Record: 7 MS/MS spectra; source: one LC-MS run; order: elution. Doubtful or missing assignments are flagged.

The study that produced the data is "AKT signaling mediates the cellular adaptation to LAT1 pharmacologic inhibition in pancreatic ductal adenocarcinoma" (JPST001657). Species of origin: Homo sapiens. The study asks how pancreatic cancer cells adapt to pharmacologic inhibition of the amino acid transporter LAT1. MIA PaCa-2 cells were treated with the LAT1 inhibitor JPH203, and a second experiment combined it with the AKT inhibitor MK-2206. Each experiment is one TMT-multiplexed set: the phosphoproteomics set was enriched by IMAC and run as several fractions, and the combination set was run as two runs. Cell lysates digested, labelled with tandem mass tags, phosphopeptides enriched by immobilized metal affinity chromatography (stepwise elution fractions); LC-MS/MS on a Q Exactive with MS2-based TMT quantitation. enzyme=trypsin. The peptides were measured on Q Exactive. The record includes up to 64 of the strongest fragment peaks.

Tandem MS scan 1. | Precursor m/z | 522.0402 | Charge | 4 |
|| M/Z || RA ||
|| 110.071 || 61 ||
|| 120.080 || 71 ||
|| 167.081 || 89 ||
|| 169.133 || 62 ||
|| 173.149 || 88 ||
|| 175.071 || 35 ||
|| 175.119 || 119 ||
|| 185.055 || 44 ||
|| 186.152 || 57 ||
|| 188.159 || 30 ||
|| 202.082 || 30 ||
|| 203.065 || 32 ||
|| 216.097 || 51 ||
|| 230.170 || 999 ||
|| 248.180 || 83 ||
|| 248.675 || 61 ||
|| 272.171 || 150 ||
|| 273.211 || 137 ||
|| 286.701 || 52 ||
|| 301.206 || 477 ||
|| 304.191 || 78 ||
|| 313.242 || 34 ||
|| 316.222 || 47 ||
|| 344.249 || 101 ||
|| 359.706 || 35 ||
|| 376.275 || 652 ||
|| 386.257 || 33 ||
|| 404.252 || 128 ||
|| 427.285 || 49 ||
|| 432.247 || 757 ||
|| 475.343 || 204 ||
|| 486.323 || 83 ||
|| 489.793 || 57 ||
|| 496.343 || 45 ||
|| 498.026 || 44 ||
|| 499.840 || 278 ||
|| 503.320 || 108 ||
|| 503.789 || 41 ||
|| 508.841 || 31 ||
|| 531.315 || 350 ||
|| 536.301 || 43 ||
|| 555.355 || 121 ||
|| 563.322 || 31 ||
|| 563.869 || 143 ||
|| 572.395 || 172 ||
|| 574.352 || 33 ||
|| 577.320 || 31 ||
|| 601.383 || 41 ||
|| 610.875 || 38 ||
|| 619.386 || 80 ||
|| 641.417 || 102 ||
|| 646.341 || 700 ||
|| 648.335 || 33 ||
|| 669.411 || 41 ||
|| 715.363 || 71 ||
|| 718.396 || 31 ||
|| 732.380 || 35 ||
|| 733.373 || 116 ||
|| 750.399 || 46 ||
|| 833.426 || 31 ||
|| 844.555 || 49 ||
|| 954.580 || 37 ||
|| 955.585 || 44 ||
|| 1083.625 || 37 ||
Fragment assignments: 230.170 cleaved tag | 432.247 b2 | 646.341 b4 | 376.275 y1 | 301.206 b1 | 531.315 b3 | 499.840 y5-H3PO4^2+ | 475.343 y2 | 572.395 y3 | 563.869 y6-H3PO4^2+ | 273.211 a1 | 404.252 a2 | 733.373 b5 | 503.320 a3 | 641.417 y4-H3PO4 | 486.323 int(QK(tmt)) | 715.363 b5-H2O | 286.701 y3^2+ | 216.097 int(SQ) | 185.055 int(DS-H2O) | 175.071 int(DS-CO) | 203.065 int(DS)
Ranking:
#1 (tmt)-AMVDSQQK(tmt)S(ph)PVK(tmt) - 99%
Matched intensity: 71% | Bonds covered: 8 of 11 | Taxon: Homo sapiens

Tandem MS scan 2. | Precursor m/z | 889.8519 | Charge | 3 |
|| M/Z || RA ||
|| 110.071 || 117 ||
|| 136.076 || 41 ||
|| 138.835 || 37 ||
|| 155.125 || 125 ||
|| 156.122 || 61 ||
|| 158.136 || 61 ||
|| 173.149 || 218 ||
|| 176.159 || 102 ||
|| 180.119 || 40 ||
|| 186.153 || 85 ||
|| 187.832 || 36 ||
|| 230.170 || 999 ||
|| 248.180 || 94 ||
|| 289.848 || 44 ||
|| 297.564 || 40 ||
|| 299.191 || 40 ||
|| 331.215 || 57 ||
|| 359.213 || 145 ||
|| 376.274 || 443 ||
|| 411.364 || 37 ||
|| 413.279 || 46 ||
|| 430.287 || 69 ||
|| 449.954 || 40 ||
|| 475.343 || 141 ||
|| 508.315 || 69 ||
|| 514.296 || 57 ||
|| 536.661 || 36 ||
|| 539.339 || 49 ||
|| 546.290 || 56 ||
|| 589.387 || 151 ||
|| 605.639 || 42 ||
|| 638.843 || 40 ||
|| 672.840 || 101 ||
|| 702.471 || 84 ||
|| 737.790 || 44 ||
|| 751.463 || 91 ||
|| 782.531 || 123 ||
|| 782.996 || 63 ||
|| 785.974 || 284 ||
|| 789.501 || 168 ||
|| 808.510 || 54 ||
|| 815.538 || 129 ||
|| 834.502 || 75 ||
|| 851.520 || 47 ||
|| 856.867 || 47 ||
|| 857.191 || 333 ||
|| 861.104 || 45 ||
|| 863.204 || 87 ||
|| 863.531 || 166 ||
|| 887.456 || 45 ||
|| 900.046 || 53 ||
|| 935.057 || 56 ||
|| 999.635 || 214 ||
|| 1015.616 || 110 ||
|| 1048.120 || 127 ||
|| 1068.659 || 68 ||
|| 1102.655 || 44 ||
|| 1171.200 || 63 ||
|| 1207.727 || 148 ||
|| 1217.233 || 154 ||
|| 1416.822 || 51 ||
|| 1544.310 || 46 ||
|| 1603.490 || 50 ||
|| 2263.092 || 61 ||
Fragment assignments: 230.170 cleaved tag | 376.274 y1 | 857.191 precursor-H3PO4^3+ | 785.974 b8-H3PO4^2+ | 999.635 y7 | 789.501 y5 | 589.387 y3 | 359.213 b1 | 475.343 y2 | 815.538 b3 | 1048.120 b13-H3PO4^2+ | 1015.616 b5 | 751.463 b7^2+ | 702.471 y4 | 834.502 b9-H3PO4^2+ | 430.287 a2 | 508.315 b5^2+ | 1068.659 y8-H3PO4 | 331.215 a1
Ranking:
#1 (tmt)-EVK(tmt)AEEK(tmt)S(ph)PISINVK(tmt) - 99%
Matched intensity: 55% | Bonds covered: 10 of 14 | Taxon: Homo sapiens

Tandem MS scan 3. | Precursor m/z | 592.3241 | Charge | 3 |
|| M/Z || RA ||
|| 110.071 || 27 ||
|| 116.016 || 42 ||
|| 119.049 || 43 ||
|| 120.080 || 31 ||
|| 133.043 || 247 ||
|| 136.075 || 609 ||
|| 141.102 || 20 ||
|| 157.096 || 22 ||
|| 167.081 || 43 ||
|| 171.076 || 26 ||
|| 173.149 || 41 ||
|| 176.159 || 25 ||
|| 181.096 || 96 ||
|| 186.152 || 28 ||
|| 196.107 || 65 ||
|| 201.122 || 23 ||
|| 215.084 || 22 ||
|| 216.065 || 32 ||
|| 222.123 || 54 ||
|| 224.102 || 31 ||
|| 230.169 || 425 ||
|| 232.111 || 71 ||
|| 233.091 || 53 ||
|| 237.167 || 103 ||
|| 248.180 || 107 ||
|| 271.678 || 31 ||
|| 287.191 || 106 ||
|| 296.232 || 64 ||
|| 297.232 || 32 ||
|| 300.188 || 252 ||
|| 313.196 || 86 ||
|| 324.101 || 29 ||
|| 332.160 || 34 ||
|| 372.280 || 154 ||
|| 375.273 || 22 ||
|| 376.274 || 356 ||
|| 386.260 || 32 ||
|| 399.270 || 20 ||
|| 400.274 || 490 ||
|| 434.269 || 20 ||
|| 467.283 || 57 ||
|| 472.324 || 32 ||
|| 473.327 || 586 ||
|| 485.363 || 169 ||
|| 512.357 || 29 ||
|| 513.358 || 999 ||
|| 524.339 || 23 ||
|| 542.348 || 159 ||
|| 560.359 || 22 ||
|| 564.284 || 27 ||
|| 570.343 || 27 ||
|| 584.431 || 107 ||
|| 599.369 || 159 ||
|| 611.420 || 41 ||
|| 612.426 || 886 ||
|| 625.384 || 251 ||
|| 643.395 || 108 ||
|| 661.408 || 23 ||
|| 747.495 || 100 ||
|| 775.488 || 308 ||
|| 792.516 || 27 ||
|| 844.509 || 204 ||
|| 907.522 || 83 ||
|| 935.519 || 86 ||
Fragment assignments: 513.358 b3 | 612.426 b4 | 136.075 imm Y | 473.327 y2 | 400.274 b2 | 230.169 cleaved tag | 376.274 y1 | 775.488 b5 | 133.043 imm C(cam) | 485.363 a3 | 542.348 y3-H3PO4 | 372.280 a2 | 643.395 y4-H3PO4 | 584.431 a4 | 287.191 b1 | 237.167 y2^2+ | 747.495 a5 | 935.519 b6 | 907.522 a6 | 271.678 y3-H3PO4^2+ | 324.101 int(YC(cam)) | 201.122 int(VT)
Ranking:
#1 (tmt)-GLIVYC(cam)VTS(ph)PK(tmt) - 85%
#2 (tmt)-GLIVYC(cam)VT(ph)SPK(tmt) - 15%
The peaks do not settle the modification site.
Matched intensity: 72% | Bonds covered: 8 of 10 | Taxon: Homo sapiens

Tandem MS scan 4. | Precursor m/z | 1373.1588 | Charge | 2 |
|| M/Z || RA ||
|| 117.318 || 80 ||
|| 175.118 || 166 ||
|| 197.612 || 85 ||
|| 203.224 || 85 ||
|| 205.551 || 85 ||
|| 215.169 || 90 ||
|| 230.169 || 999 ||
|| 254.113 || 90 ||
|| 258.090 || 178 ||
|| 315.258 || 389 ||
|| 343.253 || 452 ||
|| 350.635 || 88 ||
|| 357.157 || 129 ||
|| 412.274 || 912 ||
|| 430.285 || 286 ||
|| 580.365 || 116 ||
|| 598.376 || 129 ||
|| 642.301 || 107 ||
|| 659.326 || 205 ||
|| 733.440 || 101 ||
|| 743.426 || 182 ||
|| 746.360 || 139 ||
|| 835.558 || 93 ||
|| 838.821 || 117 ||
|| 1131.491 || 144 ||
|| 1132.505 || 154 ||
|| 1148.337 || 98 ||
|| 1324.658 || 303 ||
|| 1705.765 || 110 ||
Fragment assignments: 230.169 cleaved tag | 412.274 b2-H3PO4 | 343.253 b1 | 315.258 a1 | 659.326 y5 | 743.426 b5-H3PO4 | 258.090 int(PC(cam)) | 175.118 y1 | 1131.491 y9 | 746.360 y6 | 357.157 int(PC(cam)V) | 580.365 b4-H3PO4 | 642.301 y5-NH3
Ranking:
#1 (tmt)-LS(ph)PAYSLGSLTGASPC(cam)QSPC(cam)VQR - 60%
#2 (tmt)-LSPAYSLGSLTGAS(ph)PC(cam)QSPC(cam)VQR - 15%
#3 (tmt)-LSPAYS(ph)LGSLTGASPC(cam)QSPC(cam)VQR - 5%
#4 none of these - 20%
The peaks do not settle the modification site.
Taxon: Homo sapiens

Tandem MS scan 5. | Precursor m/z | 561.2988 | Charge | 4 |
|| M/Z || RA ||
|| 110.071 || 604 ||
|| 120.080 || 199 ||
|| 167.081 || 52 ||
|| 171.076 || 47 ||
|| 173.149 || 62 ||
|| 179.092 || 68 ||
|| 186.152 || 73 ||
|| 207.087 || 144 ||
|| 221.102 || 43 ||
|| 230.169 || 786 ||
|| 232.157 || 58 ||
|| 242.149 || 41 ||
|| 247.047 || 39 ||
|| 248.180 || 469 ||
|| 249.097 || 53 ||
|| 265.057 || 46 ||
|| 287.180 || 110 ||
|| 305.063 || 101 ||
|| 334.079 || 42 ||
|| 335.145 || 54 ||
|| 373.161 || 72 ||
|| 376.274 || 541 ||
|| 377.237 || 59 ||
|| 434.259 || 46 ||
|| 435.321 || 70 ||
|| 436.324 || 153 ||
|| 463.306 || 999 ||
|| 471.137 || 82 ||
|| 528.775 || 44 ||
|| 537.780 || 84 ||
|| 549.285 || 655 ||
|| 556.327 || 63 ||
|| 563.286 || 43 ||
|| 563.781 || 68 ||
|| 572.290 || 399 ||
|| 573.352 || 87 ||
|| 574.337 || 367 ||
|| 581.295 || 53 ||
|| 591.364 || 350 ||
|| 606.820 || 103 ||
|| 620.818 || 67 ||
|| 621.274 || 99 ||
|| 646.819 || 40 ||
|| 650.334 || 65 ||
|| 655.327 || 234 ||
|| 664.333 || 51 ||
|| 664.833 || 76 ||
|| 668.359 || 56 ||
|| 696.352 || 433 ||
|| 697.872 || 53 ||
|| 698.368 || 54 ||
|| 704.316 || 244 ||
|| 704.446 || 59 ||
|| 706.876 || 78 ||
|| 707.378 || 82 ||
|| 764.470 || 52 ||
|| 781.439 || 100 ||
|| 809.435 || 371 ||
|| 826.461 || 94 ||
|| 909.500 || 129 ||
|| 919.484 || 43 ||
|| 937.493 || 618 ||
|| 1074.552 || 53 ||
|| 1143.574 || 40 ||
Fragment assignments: 463.306 y2 | 230.169 cleaved tag | 549.285 b3 | 937.493 b6 | 110.071 imm H | 376.274 y1 | 696.352 b4 | 572.290 b8-H3PO4^2+ | 809.435 b5 | 574.337 y3-NH3 | 591.364 y3 | 704.316 b10-H2O^2+ | 120.080 imm F | 909.500 a6 | 287.180 y3-H2O^2+ | 305.063 int(HS(ph)) | 781.439 a5 | 621.274 b8^2+ | 573.352 y3-H2O | 537.780 b7^2+ | 664.833 b10-H3PO4^2+ iso1 | 620.818 b9-H3PO4^2+ | 377.237 b1 | 704.446 y4 | 232.157 y2^2+ | 668.359 a4 | 1074.552 b7 | 664.333 b10-H3PO4^2+ | 265.057 int(S(ph)P) | 434.259 b2 | 528.775 b7-H2O^2+ | 919.484 b6-H2O | 242.149 int(LQ) | 1143.574 b8-H3PO4 | 247.047 int(S(ph)P-H2O)
Ranking:
#1 (tmt)-FGDFLQHS(ph)PSILQSK(tmt) - 95%
Matched intensity: 76% | Bonds covered: 12 of 14 | Taxon: Homo sapiens

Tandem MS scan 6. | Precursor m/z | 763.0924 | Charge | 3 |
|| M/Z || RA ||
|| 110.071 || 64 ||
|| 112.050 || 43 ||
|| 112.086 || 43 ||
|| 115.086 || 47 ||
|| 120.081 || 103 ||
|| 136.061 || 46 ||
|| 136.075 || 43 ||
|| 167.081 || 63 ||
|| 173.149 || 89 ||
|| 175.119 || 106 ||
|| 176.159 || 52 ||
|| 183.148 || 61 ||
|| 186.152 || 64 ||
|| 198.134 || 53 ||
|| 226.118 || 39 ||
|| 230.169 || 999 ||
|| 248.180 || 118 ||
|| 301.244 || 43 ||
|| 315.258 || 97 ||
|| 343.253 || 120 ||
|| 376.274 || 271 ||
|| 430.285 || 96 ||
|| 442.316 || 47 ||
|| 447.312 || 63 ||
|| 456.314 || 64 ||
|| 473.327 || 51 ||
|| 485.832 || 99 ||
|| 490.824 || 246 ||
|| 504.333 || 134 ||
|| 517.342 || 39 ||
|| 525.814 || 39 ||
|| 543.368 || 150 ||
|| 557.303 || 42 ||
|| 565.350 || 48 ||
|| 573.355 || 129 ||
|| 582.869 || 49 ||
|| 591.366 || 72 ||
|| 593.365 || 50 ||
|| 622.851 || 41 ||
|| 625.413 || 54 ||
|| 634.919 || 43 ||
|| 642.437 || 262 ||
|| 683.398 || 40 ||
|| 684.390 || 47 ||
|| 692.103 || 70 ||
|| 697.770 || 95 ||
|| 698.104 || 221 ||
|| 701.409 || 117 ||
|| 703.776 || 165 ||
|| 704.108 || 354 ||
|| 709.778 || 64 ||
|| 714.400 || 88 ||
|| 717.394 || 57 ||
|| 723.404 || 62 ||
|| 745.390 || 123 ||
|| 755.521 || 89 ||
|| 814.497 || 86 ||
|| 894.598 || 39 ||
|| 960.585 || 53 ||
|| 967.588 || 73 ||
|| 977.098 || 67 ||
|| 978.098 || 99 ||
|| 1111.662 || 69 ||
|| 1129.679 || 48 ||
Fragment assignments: 230.169 cleaved tag | 376.274 y1 | 642.437 b4 | 490.824 b7-H3PO4^2+ | 543.368 b3 | 504.333 y3 | 573.355 y4-H3PO4 | 343.253 b1 | 701.409 y5-H3PO4 | 315.258 a1 | 430.285 b2 | 755.521 b5 | 814.497 y6-H3PO4 | 1111.662 y9-H3PO4 | 456.314 b6^2+ | 447.312 y2 | 582.869 b9-H3PO4^2+ | 112.086 imm R-NH3 | 622.851 b9-H2O^2+ | 894.598 b6-NH3
Ranking:
#1 (tmt)-LSLVIRS(ph)PSLLQS(ph)GAK(tmt) - 95%
#2 (tmt)-LSLVIRS(ph)PS(ph)LLQSGAK(tmt) - 5%
The peaks do not settle the modification site.
Matched intensity: 49% | Bonds covered: 9 of 15 | Taxon: Homo sapiens

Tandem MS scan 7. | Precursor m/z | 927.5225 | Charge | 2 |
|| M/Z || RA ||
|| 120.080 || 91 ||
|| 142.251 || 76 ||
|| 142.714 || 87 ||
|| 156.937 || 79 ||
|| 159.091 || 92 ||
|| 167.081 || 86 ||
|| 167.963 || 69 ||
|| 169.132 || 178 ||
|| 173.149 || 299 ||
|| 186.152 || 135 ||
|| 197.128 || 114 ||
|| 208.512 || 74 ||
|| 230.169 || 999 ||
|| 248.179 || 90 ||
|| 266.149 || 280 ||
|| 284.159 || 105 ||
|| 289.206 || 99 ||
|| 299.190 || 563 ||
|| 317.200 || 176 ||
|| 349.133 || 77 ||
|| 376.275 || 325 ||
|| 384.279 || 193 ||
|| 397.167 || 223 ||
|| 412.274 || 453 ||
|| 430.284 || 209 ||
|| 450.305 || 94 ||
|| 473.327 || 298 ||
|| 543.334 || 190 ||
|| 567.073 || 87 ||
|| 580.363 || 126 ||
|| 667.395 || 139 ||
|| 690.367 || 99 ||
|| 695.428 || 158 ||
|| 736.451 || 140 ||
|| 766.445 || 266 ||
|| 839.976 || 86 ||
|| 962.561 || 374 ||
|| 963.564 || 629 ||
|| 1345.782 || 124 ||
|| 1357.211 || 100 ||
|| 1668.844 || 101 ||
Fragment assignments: 230.169 cleaved tag | 412.274 b2-H3PO4 | 962.561 y6 | 376.275 y1 | 266.149 int(PVS-H2O) | 766.445 y4 | 397.167 b1 | 695.428 b5-H3PO4 | 580.363 y3 | 284.159 int(PVS) | 159.091 imm W | 120.080 imm F
Ranking:
#1 (tmt)-S(ph)LPVSVPVWGFK(tmt) - 60%
#2 (tmt)-SLPVS(ph)VPVWGFK(tmt) - 35%
The peaks do not settle the modification site.
Taxon: Homo sapiens